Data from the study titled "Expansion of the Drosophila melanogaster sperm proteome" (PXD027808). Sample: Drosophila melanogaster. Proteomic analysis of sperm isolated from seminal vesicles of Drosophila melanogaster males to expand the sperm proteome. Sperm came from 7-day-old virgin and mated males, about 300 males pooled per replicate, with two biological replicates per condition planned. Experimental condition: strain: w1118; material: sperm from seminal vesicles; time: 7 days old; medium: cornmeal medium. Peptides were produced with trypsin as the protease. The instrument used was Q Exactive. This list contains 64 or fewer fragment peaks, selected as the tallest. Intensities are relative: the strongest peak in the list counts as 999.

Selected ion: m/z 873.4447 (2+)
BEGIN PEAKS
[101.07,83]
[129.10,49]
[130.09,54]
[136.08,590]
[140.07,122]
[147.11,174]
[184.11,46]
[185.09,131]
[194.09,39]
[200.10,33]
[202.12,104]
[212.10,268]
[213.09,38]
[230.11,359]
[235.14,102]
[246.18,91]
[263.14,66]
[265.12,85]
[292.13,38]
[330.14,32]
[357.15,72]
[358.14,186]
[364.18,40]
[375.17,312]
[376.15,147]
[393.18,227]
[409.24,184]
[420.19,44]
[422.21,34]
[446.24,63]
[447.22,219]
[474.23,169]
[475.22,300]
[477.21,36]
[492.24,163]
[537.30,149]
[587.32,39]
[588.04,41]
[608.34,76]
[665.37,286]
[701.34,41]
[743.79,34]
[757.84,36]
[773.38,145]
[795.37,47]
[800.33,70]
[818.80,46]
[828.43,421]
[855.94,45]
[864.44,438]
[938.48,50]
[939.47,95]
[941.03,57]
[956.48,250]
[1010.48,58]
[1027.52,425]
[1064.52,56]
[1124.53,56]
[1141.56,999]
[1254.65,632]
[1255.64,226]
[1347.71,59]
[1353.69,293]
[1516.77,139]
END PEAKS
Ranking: {"QTYVLNAQYGAQYVK": 0.99}
Mods: none; Precursor error: -2.1 ppm; Intensity explained: 79%; Protein's organism: Drosophila melanogaster; Precursor neutral mass: 1744.875 Da
Annotation: 147.11 [y1 +K], 246.18 [y2 +V], 409.24 [y3 +Y], 537.30 [y4 +Q], 608.34 [y5 +A], 665.37 [y6 +G], 828.43 [y7 +Y], 956.48 [y8 +Q], 1027.52 [y9 +A], 1141.56 [y10 +N], 1254.65 [y11 +L], 1516.77 [y13 +YV], 230.11 [b2 +QT], 393.18 [b3 +Y], 492.24 [b4 +V], 129.10 [y1-H2O], 130.09 [y1-NH3], 939.47 [y8-NH3], 1124.53 [y10-NH3], 212.10 [b2-H2O], 213.09 [b2-NH3], 375.17 [b3-H2O], 376.15 [b3-NH3], 474.23 [b4-H2O], 475.22 [b4-NH3], 587.32 [b5-H2O], 773.38 [b7-NH3], 101.07 [a1], 202.12 [a2], 864.44 [parent-H2O^2+], 200.10 [int(AQ)], 235.14 [int(YV-CO)], 263.14 [int(YV)], 265.12 [int(TY)], 292.13 [int(QY)], 364.18 [int(TYV)], 420.19 [int(AQYG)], 477.21 [int(NAQY)], 136.08 [Imm-Y]